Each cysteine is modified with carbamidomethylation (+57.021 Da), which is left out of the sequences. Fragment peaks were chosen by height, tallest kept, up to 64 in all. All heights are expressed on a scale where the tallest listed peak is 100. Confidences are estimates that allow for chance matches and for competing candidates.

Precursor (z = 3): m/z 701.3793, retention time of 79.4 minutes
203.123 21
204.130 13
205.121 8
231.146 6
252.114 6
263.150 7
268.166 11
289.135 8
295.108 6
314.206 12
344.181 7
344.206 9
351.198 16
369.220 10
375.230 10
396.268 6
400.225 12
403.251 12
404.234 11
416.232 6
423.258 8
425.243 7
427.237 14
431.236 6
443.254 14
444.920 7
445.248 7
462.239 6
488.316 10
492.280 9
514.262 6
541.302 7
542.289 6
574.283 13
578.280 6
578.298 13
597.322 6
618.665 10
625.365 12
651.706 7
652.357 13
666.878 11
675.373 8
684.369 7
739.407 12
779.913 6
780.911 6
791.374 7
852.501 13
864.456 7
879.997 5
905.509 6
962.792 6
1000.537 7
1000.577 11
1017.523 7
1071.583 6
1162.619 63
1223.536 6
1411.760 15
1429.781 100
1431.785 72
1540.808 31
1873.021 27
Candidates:
1. MVLTVEPGIYFINHLLDK (confidence 99%)
Modifications: none; Calculated monoisotopic mass: 2101.1282 Da; Share of listed intensity explained: 46%; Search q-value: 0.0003; Measured neutral mass: 2101.116 Da; Order taken from the database: M1-L3, G8-I9, Y10-F11, L16-K18
Annotated peaks:
203.123 21 a2
204.130 13 none
205.121 8 none
231.146 6 none
252.114 6 none
263.150 7 none
268.166 11 int(PGI)
289.135 8 none
295.108 6 none
314.206 12 int(VLT)
344.181 7 none
344.206 9 b3
351.198 16 none
369.220 10 none
375.230 10 y3
396.268 6 none
400.225 12 none
403.251 12 none
404.234 11 none
416.232 6 none
423.258 8 none
425.243 7 none
427.237 14 b4-H2O
431.236 6 none
443.254 14 none
444.920 7 none
445.248 7 b4
462.239 6 none
488.316 10 y4
492.280 9 none
514.262 6 none
541.302 7 none
542.289 6 none
574.283 13 none
578.280 6 none
578.298 13 int(PGIYF)
597.322 6 none
618.665 10 none
625.365 12 y5
651.706 7 none
652.357 13 none
666.878 11 y11++
675.373 8 none
684.369 7 none
739.407 12 y6
779.913 6 y13++
780.911 6 none
791.374 7 none
852.501 13 y7
864.456 7 b15++
879.997 5 none
905.509 6 none
962.792 6 none
1000.537 7 none
1000.577 11 none
1017.523 7 none
1071.583 6 none
1162.619 63 y9
1223.536 6 none
1411.760 15 y12-H2O
1429.781 100 y12
1431.785 72 none
1540.808 31 y13-H2O
1873.021 27 none

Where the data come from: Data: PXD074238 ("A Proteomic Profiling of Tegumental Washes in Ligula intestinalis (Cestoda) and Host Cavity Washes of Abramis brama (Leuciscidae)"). Experimental condition: extract: PBS wash with protease inhibitors. Protease for the digest: trypsin. The peptides were measured on timsTOF Pro.